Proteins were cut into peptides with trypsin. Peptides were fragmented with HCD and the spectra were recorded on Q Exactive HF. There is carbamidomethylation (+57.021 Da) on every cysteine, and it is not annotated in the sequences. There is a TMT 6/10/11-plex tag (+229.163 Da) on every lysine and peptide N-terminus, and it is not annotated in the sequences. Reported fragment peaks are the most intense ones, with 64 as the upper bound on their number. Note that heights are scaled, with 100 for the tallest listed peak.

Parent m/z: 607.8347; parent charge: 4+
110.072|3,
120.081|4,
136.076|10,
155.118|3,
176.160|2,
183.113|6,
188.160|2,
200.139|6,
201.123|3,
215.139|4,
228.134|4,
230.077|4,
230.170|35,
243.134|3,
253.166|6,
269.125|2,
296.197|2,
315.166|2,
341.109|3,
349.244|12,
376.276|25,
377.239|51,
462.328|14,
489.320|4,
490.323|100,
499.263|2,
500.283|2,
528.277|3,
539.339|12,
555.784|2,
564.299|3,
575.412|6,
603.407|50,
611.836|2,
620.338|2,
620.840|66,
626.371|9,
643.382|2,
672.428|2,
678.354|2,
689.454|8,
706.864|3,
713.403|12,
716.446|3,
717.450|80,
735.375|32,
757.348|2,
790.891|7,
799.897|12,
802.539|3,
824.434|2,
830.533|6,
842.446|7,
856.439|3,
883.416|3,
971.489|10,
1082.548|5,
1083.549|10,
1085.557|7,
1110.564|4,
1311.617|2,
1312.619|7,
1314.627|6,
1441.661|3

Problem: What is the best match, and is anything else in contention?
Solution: FLINLEGGDIREESSYK, confident, 99%

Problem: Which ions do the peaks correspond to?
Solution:
120.081 → imm(F)
136.076 → imm(Y)
200.139 → internal IN-CO
215.139 → internal LE-CO
228.134 → internal IN
230.077 → internal GGD
230.170 → intact tag
243.134 → internal LE
349.244 → a1
376.276 → y1
377.239 → b1
462.328 → a2
490.323 → b2
528.277 → internal IREE
539.339 → y2
555.784 → y7-NH3++
564.299 → y7++
575.412 → a3
603.407 → b3
611.836 → y8-H2O++
620.840 → y8++
626.371 → y3
678.354 → y9++
689.454 → a4
706.864 → y10++
713.403 → y4
717.450 → b4
735.375 → y11++
790.891 → y12-H2O++
799.897 → y12++
802.539 → a5
824.434 → y5-H2O
830.533 → b5
842.446 → y5
856.439 → y13++
971.489 → y6
1110.564 → y7-NH3

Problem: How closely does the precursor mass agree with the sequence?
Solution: The error is +1.9 ppm relative to the theoretical m/z of 607.8336.